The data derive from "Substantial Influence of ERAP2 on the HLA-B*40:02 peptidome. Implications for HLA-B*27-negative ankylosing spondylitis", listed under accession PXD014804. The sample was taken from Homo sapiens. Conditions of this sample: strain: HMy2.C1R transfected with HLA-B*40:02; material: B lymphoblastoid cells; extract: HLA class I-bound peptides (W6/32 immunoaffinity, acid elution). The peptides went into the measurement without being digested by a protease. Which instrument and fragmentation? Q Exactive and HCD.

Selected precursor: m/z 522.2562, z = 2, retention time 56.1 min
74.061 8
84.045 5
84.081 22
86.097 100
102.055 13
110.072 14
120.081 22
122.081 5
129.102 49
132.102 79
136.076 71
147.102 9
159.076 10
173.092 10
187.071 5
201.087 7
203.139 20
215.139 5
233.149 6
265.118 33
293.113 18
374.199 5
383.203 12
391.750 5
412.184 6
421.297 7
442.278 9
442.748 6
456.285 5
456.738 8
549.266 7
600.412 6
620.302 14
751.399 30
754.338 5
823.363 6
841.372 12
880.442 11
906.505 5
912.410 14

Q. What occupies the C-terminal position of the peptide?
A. Leucine or isoleucine, L/I.

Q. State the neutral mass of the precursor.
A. 1042.498 Da. Working: subtract the proton mass 1.00728 from the m/z, then multiply by 2.

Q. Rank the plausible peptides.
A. YEKFGESAL
Certainty: near certain, 99%

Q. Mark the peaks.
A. 84.045 [imm(E-H2O)] | 84.081 [imm(K-NH3)] | 86.097 [imm(L/I)] | 102.055 [imm(E)] | 120.081 [imm(F)] | 132.102 [y_1+] | 136.076 [imm(Y)] | 159.076 [internal SA] | 187.071 [internal GE] | 203.139 [y_2+] | 265.118 [a_2+] | 293.113 [b_2+] | 412.184 [b_7-H2O++] | 751.399 [y_7+] | 754.338 [b_6+] | 823.363 [b_7-H2O+] | 841.372 [b_7+] | 880.442 [y_8+] | 912.410 [b_8+]